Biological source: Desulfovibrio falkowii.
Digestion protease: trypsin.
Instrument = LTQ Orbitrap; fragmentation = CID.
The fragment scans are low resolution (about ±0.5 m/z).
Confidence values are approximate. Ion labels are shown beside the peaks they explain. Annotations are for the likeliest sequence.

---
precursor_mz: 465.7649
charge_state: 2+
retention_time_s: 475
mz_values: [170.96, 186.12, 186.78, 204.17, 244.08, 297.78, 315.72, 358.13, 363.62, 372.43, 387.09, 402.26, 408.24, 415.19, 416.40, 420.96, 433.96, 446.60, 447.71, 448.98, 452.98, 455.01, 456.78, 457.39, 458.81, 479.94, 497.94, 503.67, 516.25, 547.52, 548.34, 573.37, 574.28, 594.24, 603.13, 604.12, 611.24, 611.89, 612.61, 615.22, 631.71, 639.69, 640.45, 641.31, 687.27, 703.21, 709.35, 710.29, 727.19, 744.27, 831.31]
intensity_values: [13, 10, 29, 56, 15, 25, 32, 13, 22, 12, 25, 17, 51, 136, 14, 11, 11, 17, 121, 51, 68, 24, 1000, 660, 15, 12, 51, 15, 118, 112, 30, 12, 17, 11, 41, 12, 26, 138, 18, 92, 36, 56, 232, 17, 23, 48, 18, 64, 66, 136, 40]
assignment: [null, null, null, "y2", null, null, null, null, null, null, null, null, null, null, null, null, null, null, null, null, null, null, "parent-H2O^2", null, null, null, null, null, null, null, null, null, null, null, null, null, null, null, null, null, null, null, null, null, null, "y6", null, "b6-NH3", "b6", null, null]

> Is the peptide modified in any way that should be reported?
The answer is no.

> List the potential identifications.
  QVEKLEGK (90%)